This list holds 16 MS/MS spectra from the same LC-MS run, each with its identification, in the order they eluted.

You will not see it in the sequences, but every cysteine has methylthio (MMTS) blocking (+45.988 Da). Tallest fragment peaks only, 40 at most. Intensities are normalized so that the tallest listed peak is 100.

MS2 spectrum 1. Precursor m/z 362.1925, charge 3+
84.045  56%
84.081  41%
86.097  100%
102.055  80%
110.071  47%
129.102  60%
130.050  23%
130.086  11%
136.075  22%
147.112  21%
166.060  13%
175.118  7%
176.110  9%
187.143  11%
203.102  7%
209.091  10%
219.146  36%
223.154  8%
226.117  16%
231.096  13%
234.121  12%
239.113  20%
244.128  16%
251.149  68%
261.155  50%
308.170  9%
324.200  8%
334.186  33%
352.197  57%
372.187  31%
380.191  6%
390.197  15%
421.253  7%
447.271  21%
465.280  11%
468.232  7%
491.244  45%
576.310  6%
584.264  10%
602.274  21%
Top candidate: IHTLETENK
Chance of being right: 0.99
Cleavages seen: 7 of 8
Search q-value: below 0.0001
Identified fragments: 86.097 [imm. L/I], 102.055 [imm. E], 251.149 [b(2)], 129.102 [y(1)-H2O], 352.197 [b(3)], 84.045 [imm. E-H2O], 261.155 [y(2)], 110.071 [imm. H], 491.244 [y(4)], 84.081 [imm. K-NH3], 334.186 [b(3)-H2O], 372.187 [y(3)-H2O], 147.112 [y(1)], 602.274 [y(5)-H2O], 447.271 [b(4)-H2O], 239.113 [HT internal], 244.128 [y(2)-NH3], 390.197 [y(3)], 231.096 [ET internal], 130.086 [y(1)-NH3], 465.280 [b(4)], 324.200 [a(3)], 223.154 [a(2)], 203.102 [ET-CO internal], 576.310 [b(5)-H2O]

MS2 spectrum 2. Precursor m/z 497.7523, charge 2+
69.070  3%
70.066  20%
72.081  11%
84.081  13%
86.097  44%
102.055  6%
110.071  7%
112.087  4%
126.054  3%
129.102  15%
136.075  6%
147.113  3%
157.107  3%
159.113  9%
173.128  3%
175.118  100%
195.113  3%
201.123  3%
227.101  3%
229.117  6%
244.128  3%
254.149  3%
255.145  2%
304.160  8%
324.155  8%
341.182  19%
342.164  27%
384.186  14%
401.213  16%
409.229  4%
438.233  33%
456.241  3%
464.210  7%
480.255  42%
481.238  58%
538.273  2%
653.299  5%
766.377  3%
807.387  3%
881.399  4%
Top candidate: IDIDEPHR
Chance of being right: 0.99
Cleavages seen: 6 of 7
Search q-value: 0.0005
Identified fragments: 175.118 [y(1)], 86.097 [imm. L/I], 70.066 [imm. P], 110.071 [imm. H], 229.117 [b(2)], 102.055 [imm. E], 653.299 [y(5)], 409.229 [y(3)], 112.087 [imm. R-NH3], 881.399 [y(7)], 766.377 [y(6)], 201.123 [a(2)], 157.107 [y(1)-H2O], 538.273 [y(4)]

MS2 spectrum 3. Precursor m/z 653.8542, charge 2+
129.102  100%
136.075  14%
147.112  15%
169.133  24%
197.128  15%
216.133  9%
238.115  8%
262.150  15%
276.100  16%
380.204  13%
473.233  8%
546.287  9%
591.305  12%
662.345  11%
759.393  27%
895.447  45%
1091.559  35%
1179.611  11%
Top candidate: KSPVSTSTMQIK
Chance of being right: 0.90
Cleavages seen: 3 of 11
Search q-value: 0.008
Identified fragments: 129.102 [y(1)-H2O], 895.447 [y(8)], 1091.559 [y(10)], 147.112 [y(1)], 546.287 [y(10)^2+], 216.133 [b(2)]

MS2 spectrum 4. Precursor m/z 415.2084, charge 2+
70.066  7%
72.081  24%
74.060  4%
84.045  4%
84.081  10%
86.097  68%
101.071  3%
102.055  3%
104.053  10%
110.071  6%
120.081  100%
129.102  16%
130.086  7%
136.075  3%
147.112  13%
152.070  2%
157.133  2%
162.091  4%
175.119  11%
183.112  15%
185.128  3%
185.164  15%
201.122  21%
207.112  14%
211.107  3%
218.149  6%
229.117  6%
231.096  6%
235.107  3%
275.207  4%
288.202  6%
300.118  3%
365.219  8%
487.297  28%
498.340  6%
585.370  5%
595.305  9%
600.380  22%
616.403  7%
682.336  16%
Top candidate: FSTEFAK
Chance of being right: 0.99
Cleavages seen: 5 of 6
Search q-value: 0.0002
Identified fragments: 120.081 [imm. F], 201.122 [y(2)-NH3], 129.102 [y(1)-H2O], 682.336 [y(6)], 207.112 [a(2)], 147.112 [y(1)], 84.081 [imm. K-NH3], 595.305 [y(5)], 365.219 [y(3)], 130.086 [y(1)-NH3], 218.149 [y(2)], 84.045 [imm. E-H2O], 74.060 [imm. T], 102.055 [imm. E], 235.107 [b(2)]

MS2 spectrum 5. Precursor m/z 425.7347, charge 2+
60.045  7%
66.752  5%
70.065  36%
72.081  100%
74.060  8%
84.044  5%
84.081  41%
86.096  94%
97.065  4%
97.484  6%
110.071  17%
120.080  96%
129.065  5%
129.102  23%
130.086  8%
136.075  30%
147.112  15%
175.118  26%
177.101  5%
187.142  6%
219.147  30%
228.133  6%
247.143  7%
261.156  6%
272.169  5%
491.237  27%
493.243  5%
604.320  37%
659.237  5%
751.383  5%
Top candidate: VFIAMNR
Chance of being right: 0.95
Cleavages seen: 4 of 6
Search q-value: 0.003
Identified fragments: 72.081 [imm. V], 120.080 [imm. F], 86.096 [imm. L/I], 604.320 [y(5)], 219.147 [a(2)], 491.237 [y(4)], 175.118 [y(1)], 247.143 [b(2)], 261.156 [FI internal], 751.383 [y(6)]

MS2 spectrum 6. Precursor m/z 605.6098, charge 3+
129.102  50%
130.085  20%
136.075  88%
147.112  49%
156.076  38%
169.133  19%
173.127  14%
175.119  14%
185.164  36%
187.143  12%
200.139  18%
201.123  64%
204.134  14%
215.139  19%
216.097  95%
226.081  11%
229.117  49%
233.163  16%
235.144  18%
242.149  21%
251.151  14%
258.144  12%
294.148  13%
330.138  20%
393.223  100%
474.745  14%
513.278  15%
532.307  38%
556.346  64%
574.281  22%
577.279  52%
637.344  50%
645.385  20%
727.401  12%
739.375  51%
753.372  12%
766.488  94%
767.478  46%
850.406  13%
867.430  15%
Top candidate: HLAAPFENDENPWM(+15.99)K
Chance of being right: 0.90
Cleavages seen: 6 of 14
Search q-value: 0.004
Identified fragments: 393.223 [b(4)], 577.279 [y(4)], 129.102 [y(1)-H2O], 637.344 [b(6)], 147.112 [y(1)], 130.085 [y(1)-NH3], 513.278 [y(4)-CH4SO], 251.151 [b(2)], 294.148 [y(2)]

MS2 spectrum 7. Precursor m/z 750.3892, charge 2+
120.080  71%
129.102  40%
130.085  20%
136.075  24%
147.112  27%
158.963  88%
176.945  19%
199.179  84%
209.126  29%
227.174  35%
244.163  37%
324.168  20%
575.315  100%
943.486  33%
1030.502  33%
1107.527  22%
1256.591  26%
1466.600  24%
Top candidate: LLENSGPDVPFSPK
Chance of being right: 0.90
Cleavages seen: 6 of 13
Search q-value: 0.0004
Identified fragments: 575.315 [y(5)], 199.179 [a(2)], 120.080 [imm. F], 129.102 [y(1)-H2O], 244.163 [y(2)], 227.174 [b(2)], 943.486 [y(9)], 1030.502 [y(10)], 147.112 [y(1)], 1256.591 [b(12)], 130.085 [y(1)-NH3]

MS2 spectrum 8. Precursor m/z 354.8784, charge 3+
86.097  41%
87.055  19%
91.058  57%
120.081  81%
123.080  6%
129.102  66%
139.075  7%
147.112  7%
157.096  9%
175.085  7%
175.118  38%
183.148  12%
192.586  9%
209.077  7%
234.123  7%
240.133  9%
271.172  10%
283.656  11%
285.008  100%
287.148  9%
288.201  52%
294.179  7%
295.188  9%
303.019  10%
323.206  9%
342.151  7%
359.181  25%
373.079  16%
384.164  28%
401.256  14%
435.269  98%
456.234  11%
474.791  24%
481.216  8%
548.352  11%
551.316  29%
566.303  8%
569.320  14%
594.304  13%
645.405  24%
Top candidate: NFRPIFLR
Chance of being right: 0.99
Cleavages seen: 7 of 7
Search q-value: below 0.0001
Identified fragments: 435.269 [y(3)], 120.081 [imm. F], 288.201 [y(2)], 86.097 [imm. L/I], 175.118 [y(1)], 474.791 [y(7)^2+], 645.405 [y(5)], 87.055 [a(1)], 401.256 [y(6)^2+], 548.352 [y(4)], 271.172 [y(2)-NH3], 323.206 [y(5)^2+], 234.123 [a(2)]

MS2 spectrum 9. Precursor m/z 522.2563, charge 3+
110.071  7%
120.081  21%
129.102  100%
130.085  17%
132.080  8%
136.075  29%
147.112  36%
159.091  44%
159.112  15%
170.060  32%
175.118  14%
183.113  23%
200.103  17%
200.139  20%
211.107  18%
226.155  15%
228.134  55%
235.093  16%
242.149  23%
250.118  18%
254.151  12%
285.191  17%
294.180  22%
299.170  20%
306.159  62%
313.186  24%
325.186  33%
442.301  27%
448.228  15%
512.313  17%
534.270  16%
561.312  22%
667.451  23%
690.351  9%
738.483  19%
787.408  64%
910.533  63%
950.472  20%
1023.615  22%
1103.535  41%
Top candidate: ICAKPLETELDMR
Chance of being right: 0.90
Cleavages seen: 4 of 12
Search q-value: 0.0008
Identified fragments: 306.159 [y(2)], 1103.535 [y(9)], 235.093 [a(2)], 534.270 [y(4)], 175.118 [y(1)]

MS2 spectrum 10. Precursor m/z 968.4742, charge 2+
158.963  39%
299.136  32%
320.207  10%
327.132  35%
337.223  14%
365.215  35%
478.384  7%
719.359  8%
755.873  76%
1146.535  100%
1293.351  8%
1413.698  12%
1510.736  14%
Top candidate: YYVPPGIPTNDTSNLER
Chance of being right: 0.90
Cleavages seen: 5 of 16
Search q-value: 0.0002
Identified fragments: 1146.535 [y(10)], 755.873 [y(14)^2+], 365.215 [PPGI internal], 327.132 [b(2)], 299.136 [a(2)], 1510.736 [y(14)], 1413.698 [y(13)], 719.359 [y(6)]

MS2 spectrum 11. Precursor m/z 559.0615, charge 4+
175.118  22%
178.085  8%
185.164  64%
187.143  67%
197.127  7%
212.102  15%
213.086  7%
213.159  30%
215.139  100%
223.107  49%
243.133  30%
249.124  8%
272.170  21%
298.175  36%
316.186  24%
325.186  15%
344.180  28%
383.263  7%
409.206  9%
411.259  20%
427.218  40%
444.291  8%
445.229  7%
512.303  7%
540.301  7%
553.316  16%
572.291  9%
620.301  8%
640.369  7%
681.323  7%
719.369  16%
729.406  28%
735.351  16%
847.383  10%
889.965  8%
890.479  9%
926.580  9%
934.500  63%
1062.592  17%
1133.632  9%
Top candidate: VIIEFSSPNIAKPFHAGHLR
Chance of being right: 0.90
Cleavages seen: 8 of 19
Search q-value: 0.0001
Identified fragments: 185.164 [a(2)], 934.500 [y(8)], 213.159 [b(2)], 729.406 [y(13)^2+], 175.118 [y(1)], 1062.592 [y(9)], 553.316 [y(5)], 325.186 [PNI internal], 1133.632 [y(10)], 889.965 [y(16)^2+]

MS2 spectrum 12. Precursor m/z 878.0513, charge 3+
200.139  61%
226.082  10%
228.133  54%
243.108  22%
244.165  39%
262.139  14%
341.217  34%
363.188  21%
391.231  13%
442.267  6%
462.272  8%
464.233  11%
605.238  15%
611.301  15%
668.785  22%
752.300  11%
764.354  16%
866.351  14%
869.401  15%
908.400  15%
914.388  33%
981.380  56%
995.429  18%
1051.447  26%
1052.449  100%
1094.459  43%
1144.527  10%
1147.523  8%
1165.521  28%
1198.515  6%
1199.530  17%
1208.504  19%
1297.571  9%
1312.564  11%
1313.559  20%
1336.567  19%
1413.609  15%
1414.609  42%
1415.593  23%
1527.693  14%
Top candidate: (-17.03)-QNNQHFNDINQMLGSSDEDAFPK
Chance of being right: 0.99
Cleavages seen: 15 of 22
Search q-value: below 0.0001
Identified fragments: 1052.449 [y(10)], 200.139 [IN-CO internal], 981.380 [b(8)], 228.133 [IN internal], 1094.459 [b(9)], 244.165 [y(2)], 1165.521 [y(11)], 243.108 [NQ internal], 668.785 [b(11)^2+], 1208.504 [b(10)], 1336.567 [b(11)], 995.429 [y(9)], 908.400 [y(8)], 605.238 [b(5)], 866.351 [b(7)], 391.231 [y(3)], 752.300 [b(6)], 226.082 [b(2)], 462.272 [y(4)], 1147.523 [y(11)-H2O]

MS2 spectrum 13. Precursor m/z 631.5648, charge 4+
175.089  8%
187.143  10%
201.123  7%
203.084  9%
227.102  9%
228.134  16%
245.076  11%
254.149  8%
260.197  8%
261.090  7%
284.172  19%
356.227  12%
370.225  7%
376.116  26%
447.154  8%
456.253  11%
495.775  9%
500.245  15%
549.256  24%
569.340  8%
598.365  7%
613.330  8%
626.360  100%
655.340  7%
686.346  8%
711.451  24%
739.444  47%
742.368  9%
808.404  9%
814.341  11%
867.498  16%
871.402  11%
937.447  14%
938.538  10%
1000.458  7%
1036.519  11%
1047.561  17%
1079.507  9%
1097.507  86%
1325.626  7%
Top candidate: LRGELGLQAMEDLPEEEITDHK
Chance of being right: 0.99
Cleavages seen: 14 of 21
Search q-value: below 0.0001
Identified fragments: 626.360 [b(6)], 1097.507 [y(9)], 739.444 [b(7)], 376.116 [MED internal], 711.451 [a(7)], 549.256 [y(9)^2+], 284.172 [y(2)], 867.498 [b(8)], 500.245 [y(4)], 456.253 [b(4)], 245.076 [ED internal], 871.402 [y(7)], 938.538 [b(9)], 742.368 [y(6)], 227.102 [PE internal], 1079.507 [y(9)-H2O], 203.084 [AM internal], 569.340 [b(5)], 613.330 [y(5)], 447.154 [AMED internal], 175.089 [AM-CO internal], 370.225 [b(7)^2+], 261.090 [ME internal], 1000.458 [y(8)], 1325.626 [y(11)], 598.365 [a(6)]

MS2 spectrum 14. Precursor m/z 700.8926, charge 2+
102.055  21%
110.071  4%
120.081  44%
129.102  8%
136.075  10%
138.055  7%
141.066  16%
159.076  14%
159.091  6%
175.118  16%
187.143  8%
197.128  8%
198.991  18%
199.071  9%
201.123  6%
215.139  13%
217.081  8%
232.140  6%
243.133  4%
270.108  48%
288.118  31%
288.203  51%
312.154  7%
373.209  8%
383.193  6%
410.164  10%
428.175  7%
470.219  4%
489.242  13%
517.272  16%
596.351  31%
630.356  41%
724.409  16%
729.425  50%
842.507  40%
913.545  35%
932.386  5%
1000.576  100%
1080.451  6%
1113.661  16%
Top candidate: ASEISALVLNDLR
Chance of being right: 0.99
Cleavages seen: 10 of 12
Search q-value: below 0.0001
Identified fragments: 1000.576 [y(9)], 288.203 [y(2)], 729.425 [y(6)], 270.108 [b(3)-H2O], 630.356 [y(5)], 842.507 [y(7)], 913.545 [y(8)], 288.118 [b(3)], 102.055 [imm. E], 517.272 [y(4)], 175.118 [y(1)], 1113.661 [y(10)], 141.066 [b(2)-H2O], 159.076 [b(2)], 215.139 [EI-CO internal], 199.071 [SE-H2O internal], 217.081 [SE internal], 383.193 [b(4)-H2O], 201.123 [IS internal], 470.219 [b(5)-H2O], 243.133 [EI internal]

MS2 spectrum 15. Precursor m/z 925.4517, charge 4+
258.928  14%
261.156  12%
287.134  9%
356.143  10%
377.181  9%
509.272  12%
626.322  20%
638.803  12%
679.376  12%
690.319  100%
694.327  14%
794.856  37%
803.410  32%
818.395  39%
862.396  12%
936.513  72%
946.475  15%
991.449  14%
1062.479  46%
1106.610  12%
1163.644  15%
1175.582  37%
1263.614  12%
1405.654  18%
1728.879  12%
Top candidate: GDREYQLEALTEMLTGQKPTGPGGAASHLPNAM(+15.99)NK
Chance of being right: 0.90
Cleavages seen: 11 of 34
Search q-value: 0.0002
Identified fragments: 690.319 [y(6)], 1062.479 [b(9)], 818.395 [y(17)^2+], 1175.582 [b(10)], 803.410 [y(7)], 626.322 [y(6)-CH4SO], 1405.654 [b(12)], 946.475 [y(19)^2+], 991.449 [b(8)], 694.327 [b(12)-H2O^2+], 638.803 [b(11)^2+], 862.396 [b(7)], 261.156 [y(2)], 287.134 [TGQ internal]

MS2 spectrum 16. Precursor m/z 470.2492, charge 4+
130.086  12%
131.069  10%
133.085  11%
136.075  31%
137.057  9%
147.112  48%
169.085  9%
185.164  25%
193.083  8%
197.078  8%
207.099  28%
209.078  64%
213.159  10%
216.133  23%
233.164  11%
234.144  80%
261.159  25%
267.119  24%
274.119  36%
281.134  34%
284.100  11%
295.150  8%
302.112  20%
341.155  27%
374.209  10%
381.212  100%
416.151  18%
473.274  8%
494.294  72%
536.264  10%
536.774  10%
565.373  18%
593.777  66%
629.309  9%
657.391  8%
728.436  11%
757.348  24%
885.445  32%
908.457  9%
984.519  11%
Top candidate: DWKDLLHYDVVIFSK
Chance of being right: 0.99
Cleavages seen: 8 of 14
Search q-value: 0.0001
Identified fragments: 381.212 [y(3)], 234.144 [y(2)], 494.294 [y(4)], 593.777 [b(9)^2+], 147.112 [y(1)], 274.119 [a(2)], 136.075 [imm. Y], 261.159 [IF internal], 185.164 [VI-CO internal], 216.133 [y(2)-H2O], 302.112 [b(2)], 416.151 [HYD internal], 130.086 [y(1)-NH3], 233.164 [IF-CO internal], 284.100 [b(2)-H2O], 536.264 [b(8)^2+], 213.159 [VI internal], 908.457 [b(7)]

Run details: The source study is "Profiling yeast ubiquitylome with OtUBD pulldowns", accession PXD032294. Source species: Saccharomyces cerevisiae. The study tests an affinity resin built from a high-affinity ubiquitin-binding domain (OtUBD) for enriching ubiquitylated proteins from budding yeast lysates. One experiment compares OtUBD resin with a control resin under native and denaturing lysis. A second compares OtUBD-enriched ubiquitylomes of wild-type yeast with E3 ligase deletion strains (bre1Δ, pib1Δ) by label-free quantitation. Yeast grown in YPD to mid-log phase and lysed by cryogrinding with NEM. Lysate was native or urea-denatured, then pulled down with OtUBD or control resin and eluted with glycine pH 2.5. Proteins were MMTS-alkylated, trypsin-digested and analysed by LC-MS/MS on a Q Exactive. Experimental condition: material: whole cell lysate, affinity pulldown eluate; medium: YPD; time: mid-exponential phase. Peptides were generated by digestion with trypsin. The instrument was Q Exactive.